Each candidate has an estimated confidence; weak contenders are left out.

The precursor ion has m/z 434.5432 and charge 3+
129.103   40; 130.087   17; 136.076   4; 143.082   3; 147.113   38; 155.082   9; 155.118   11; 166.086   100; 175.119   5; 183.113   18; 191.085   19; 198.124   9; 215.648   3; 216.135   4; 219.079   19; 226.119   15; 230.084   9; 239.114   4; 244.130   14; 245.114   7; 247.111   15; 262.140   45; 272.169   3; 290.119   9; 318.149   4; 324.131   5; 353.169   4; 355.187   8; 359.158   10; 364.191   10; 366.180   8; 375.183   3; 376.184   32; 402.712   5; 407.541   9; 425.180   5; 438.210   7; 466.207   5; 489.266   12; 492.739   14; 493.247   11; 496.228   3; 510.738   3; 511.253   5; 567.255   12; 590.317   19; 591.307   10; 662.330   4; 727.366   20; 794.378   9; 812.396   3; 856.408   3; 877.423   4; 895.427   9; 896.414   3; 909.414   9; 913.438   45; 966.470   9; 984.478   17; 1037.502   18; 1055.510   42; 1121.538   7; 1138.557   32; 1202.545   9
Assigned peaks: 147.113: y1; 262.140: y2; 376.184: y3; 489.266: y4; 590.317: y5; 727.366: y6; 364.191: y6++; 856.408: y7; 913.438: y8; 984.478: y9; 492.739: y9++; 1055.510: y10; 1202.545: y11; 247.111: b2; 318.149: b3; 129.103: y1-H2O; 130.087: y1-NH3; 244.130: y2-H2O; 245.114: y2-NH3; 359.158: y3-NH3; 355.187: y6-H2O++; 895.427: y8-H2O; 896.414: y8-NH3; 966.470: y9-H2O; 1037.502: y10-H2O; 1138.557: y11-CH4SO; 183.113: b2-CH4SO; 511.253: b6-CH4SO; 143.082: AA internal; 191.085: M[+15.9949]A-CO internal; 219.079: M[+15.9949]A internal; 239.114: HT internal; 290.119: M[+15.9949]AA internal; 324.131: GEH internal; 425.180: GEHT internal
Match: VM[+15.9949]AAGEHTINN[+0.9840]K
Estimated probability: 0.99
Modified residues: oxidation on M2 and deamidation on N11; Molecular formula: C53H88N16O20S; Calculated mass: 1300.6082 Da; Error: -0.3 ppm; Matched intensity: 67%; Neutral mass: 1300.608 Da; Order not shown by the fragments: none

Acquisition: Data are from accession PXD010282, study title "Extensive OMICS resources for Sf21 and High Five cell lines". Species listed for the study: Spodoptera frugiperda and Trichoplusia ni. Recorded for this sample: strain: High Five; material: cells; extract: tryptic peptides, high pH reversed-phase prefractionated; method: MaxQuant Andromeda peak list, HCD FTMS. The sample was digested using trypsin. These are deconvoluted peaks, so an ion of higher charge, the precursor included, can appear at its 1+ m/z.